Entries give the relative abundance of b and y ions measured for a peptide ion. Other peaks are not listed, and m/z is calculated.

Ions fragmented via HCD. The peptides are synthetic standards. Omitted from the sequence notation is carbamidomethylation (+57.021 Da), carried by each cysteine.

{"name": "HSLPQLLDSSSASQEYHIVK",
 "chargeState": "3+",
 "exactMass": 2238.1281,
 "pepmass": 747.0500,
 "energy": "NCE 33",
 "peakList": [[147.113, 0.240, "y1"], [225.098, 0.410, "b2"], [246.181, 0.180, "y2"], [282.150, 0.280, "b5 2+"], [338.182, 0.400, "b3"], [338.692, 0.330, "b6 2+"], [359.265, 0.140, "y3"], [395.235, 0.220, "b7 2+"], [435.235, 0.020, "b4"], [452.748, 0.080, "b8 2+"], [496.324, 0.240, "y4"], [502.264, 0.070, "y8 2+"], [537.783, 0.020, "y9 2+"], [563.294, 1.000, "b5"], [581.299, 0.060, "y10 2+"], [624.815, 0.030, "y11 2+"], [659.388, 0.310, "y5"], [668.331, 0.020, "y12 2+"], [676.378, 0.930, "b6"], [725.844, 0.020, "y13 2+"], [782.386, 0.020, "y14 2+"], [788.430, 0.250, "y6"], [789.462, 0.320, "b7"], [904.489, 0.230, "b8"], [916.489, 0.160, "y7"], [940.942, 0.050, "b17 2+"], [951.484, 0.090, "y17 2+"], [991.521, 0.070, "b9"], [997.484, 0.020, "b18 2+"], [1003.521, 0.500, "y8"], [1074.558, 0.240, "y9"], [1078.553, 0.020, "b10"], [1161.590, 0.240, "y10"], [1165.585, 0.030, "b11"], [1236.622, 0.020, "b12"], [1248.622, 0.150, "y11"], [1335.654, 0.110, "y12"], [1450.681, 0.170, "y13"]]}

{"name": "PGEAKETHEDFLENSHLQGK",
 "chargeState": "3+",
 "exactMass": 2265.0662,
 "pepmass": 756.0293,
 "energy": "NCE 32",
 "peakList": [[147.113, 0.140, "y1"], [155.081, 0.420, "b2"], [204.134, 0.360, "y2"], [284.124, 0.460, "b3"], [332.193, 0.350, "y3"], [355.161, 0.350, "b4"], [392.209, 0.080, "y7 2+"], [425.706, 0.230, "b8 2+"], [445.277, 0.260, "y4"], [483.256, 0.120, "b5"], [490.228, 0.370, "b9 2+"], [547.741, 1.000, "b10 2+"], [582.336, 0.160, "y5"], [586.807, 0.080, "y10 2+"], [621.275, 0.810, "b11 2+"], [669.368, 0.250, "y6"], [677.817, 0.370, "b12 2+"], [713.346, 0.150, "b7"], [742.339, 0.290, "b13 2+"], [777.371, 0.130, "y13 2+"], [783.411, 0.470, "y7"], [799.360, 0.100, "b14 2+"], [827.895, 0.170, "y14 2+"], [842.876, 0.130, "b15 2+"], [850.405, 0.160, "b8"], [892.416, 0.090, "y15 2+"], [911.406, 0.210, "b16 2+"], [912.453, 0.710, "y8"], [956.463, 0.160, "y16 2+"], [967.948, 0.240, "b17 2+"], [991.982, 0.200, "y17 2+"], [1025.537, 0.350, "y9"], [1031.977, 0.110, "b18 2+"], [1056.503, 0.130, "y18 2+"], [1085.014, 0.380, "y19 2+"], [1094.475, 0.120, "b10"], [1172.606, 0.280, "y10"], [1287.633, 0.290, "y11"], [1416.675, 0.170, "y12"], [1553.734, 0.060, "y13"]]}

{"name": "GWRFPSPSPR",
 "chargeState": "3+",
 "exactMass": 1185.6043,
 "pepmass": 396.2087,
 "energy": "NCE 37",
 "peakList": [[175.119, 0.390, "y1"], [200.608, 0.020, "b3 2+"], [228.632, 0.100, "y4 2+"], [244.108, 0.110, "b2"], [272.172, 0.310, "y2"], [320.674, 0.020, "y6 2+"], [322.669, 0.040, "b5 2+"], [359.204, 0.270, "y3"], [400.209, 0.570, "b3"], [456.257, 1.000, "y4"], [472.259, 0.080, "y8 2+"], [543.289, 0.120, "y5"], [547.278, 0.180, "b4"], [640.341, 0.050, "y6"], [731.362, 0.030, "b6"], [787.410, 0.010, "y7"]]}

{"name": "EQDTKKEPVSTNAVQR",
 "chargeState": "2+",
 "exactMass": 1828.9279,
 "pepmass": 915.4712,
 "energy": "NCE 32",
 "peakList": [[175.119, 0.070, "y1"], [258.108, 0.040, "b2"], [303.178, 0.040, "y2"], [373.135, 0.030, "b3"], [473.283, 0.030, "y4"], [474.183, 0.060, "b4"], [614.836, 0.040, "y11 2+"], [678.883, 0.100, "y12 2+"], [688.374, 0.030, "y6"], [729.407, 0.180, "y13 2+"], [730.373, 0.110, "b6"], [775.406, 0.130, "y7"], [786.921, 0.090, "y14 2+"], [850.950, 0.060, "y15 2+"], [859.416, 0.250, "b7"], [971.527, 1.000, "y9"], [1055.537, 0.040, "b9"], [1100.569, 0.490, "y10"], [1228.664, 0.360, "y11"], [1356.759, 0.060, "y12"]]}

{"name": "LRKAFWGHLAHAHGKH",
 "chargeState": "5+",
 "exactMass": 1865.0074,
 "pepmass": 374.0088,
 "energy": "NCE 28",
 "peakList": [[156.077, 1.000, "y1"], [199.647, 0.020, "b3 2+"], [235.166, 0.110, "b4 2+"], [239.630, 0.110, "y4 2+"], [253.133, 0.030, "y7 3+"], [270.192, 0.050, "b2"], [275.148, 0.070, "y5 2+"], [284.172, 0.030, "y2"], [290.828, 0.060, "y8 3+"], [308.700, 0.030, "b5 2+"], [332.856, 0.080, "b8 3+"], [336.514, 0.050, "y9 3+"], [341.193, 0.190, "y3"], [343.678, 0.170, "y6 2+"], [355.521, 0.050, "y10 3+"], [370.550, 0.010, "b9 3+"], [379.196, 0.230, "y7 2+"], [398.287, 0.150, "b3"], [401.740, 0.020, "b6 2+"], [417.548, 0.090, "y11 3+"], [430.250, 0.090, "b7 2+"], [435.738, 0.150, "y8 2+"], [439.916, 0.050, "b11 3+"], [466.571, 0.060, "y12 3+"], [469.325, 0.080, "b4"], [478.252, 0.130, "y4"], [498.780, 0.430, "b8 2+"], [504.268, 0.060, "y9 2+"], [532.779, 0.150, "y10 2+"], [549.289, 0.130, "y5"], [555.322, 0.060, "b9 2+"], [590.841, 0.130, "b10 2+"], [616.393, 0.030, "b5"], [625.818, 0.050, "y11 2+"], [659.370, 0.030, "b11 2+"], [686.348, 0.030, "y6"], [757.385, 0.020, "y7"], [859.494, 0.030, "b7"], [870.469, 0.030, "y8"]]}